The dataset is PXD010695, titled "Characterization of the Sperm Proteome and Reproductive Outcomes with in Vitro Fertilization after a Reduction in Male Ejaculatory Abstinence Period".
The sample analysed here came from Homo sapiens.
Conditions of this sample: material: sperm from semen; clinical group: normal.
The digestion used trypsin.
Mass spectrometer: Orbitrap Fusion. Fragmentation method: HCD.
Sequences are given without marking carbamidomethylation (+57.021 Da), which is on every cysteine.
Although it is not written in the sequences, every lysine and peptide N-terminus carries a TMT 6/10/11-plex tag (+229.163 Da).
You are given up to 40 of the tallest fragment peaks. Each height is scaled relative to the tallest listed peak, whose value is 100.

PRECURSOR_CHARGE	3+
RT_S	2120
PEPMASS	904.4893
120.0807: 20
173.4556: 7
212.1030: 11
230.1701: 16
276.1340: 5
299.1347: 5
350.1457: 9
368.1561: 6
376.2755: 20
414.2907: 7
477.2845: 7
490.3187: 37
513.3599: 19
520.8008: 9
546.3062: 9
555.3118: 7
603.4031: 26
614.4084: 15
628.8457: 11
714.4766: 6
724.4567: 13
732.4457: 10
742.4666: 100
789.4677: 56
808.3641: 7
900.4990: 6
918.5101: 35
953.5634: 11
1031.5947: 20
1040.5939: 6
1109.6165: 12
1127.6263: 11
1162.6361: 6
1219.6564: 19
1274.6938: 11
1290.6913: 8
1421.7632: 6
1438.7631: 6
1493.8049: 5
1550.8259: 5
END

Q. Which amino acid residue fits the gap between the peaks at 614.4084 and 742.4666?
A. The interval measures 128.0582 and matches glutamine (Q), residue mass 128.0586.

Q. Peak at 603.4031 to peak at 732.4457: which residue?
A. That is a gap of 129.0426, so it matches glutamate (E) (residue mass 129.0426).

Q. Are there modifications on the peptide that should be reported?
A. No modification to report.

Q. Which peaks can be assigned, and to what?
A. immonium F at 120.0807, internal PN at 212.1030, cleaved tag at 230.1701, internal FAG at 276.1340, internal PNS at 299.1347, y1 at 376.2755, b2 at 414.2907, y2 at 490.3187, b3 at 513.3599, y3 at 603.4031, b4 at 614.4084, a5 at 714.4766, b5-H2O at 724.4567, y4 at 732.4457, b5 at 742.4666, y5 at 789.4677, y6-H2O at 900.4990, y6 at 918.5101, b7 at 953.5634, y7 at 1031.5947, b8 at 1040.5939, b9-H2O at 1109.6165, b9 at 1127.6263, y8 at 1162.6361, y9 at 1219.6564, b10 at 1274.6938, y10 at 1290.6913, b11 at 1421.7632

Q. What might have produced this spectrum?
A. LAVTQPNSSFFAGMLEGELNK
Confidence: secure

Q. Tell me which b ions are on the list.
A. b2, b3, b4, b5, b7, b8, b9, b10 and b11.

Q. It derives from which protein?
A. Fibronectin type III domain-containing protein 8 (FNDC8, Q8TC99), residues 100 to 120.